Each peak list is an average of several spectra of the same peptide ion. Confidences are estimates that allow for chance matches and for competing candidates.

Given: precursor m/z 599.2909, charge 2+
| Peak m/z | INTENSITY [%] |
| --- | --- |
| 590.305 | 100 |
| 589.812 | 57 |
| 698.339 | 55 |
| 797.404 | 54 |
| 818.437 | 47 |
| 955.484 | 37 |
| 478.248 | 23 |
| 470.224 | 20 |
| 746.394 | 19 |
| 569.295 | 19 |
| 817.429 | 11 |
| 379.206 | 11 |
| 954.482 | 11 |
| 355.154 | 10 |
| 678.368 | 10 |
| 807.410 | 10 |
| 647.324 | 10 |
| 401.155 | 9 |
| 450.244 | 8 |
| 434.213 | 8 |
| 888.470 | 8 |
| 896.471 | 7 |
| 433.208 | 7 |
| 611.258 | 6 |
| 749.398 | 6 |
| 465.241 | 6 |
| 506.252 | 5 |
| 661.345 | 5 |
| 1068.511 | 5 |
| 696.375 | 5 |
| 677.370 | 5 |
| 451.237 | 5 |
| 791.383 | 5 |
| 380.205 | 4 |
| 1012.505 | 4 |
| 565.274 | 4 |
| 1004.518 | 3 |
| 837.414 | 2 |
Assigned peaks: y4 (470.224), y5 (569.295), y6 (698.339), y7 (797.404), y8 (896.471), y9++ (506.252), y10 (1068.511), b4 (401.155), b8++ (433.208), b6-H2O (611.258), internal VEVH (465.241)
Suggested sequence: EGDVVEVHEGK (secure)
Mods: none
Formula: C50H80N14O20

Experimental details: The specimen is from Zea mays. Fragmentation was done with CID.